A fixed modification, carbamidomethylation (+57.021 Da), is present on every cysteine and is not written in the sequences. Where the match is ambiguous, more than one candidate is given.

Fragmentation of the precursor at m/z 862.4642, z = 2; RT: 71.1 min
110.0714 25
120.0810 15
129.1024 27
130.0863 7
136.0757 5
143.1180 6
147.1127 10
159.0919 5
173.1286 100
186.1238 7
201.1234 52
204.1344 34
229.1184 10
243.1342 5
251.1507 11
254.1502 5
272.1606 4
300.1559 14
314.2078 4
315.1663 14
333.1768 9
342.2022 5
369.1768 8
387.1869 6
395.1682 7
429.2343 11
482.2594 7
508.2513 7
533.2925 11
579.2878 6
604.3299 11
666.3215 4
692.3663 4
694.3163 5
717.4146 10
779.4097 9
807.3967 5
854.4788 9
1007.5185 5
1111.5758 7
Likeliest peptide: SLLDALEQHLASLEGK (99%)
Calculated mass: 1722.9152 Da; Share of listed intensity explained: 86%; From protein: Phosphatidylinositol-binding clathrin assembly protein (PICALM, Q13492); Protein positions: 273-288; Species: Homo sapiens
Peak identities:
110.0714 25 imm. H
120.0810 15 ?
129.1024 27 y1-H2O
130.0863 7 y1-NH3
136.0757 5 ?
143.1180 6 ?
147.1127 10 y1
159.0919 5 ?
173.1286 100 a2
186.1238 7 y2-H2O
201.1234 52 b2
204.1344 34 y2
229.1184 10 internal LD
243.1342 5 internal LE
251.1507 11 internal HL
254.1502 5 internal LAS-H2O
272.1606 4 internal LAS
300.1559 14 internal LDA
314.2078 4 b3
315.1663 14 y3-H2O
333.1768 9 y3
342.2022 5 internal LLD
369.1768 8 ?
387.1869 6 internal SLEG
395.1682 7 internal EQH
429.2343 11 b4
482.2594 7 b5-H2O
508.2513 7 internal LEQH
533.2925 11 y5
579.2878 6 ?
604.3299 11 y6
666.3215 4 ?
692.3663 4 ?
694.3163 5 ?
717.4146 10 y7
779.4097 9 ?
807.3967 5 ?
854.4788 9 y8
1007.5185 5 b9
1111.5758 7 y10

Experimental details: This sample is of Homo sapiens origin. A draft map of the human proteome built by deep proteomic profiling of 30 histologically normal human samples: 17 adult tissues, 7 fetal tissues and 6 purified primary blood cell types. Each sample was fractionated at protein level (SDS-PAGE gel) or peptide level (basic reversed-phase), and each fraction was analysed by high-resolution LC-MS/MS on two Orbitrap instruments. Method used for fragmentation: HCD.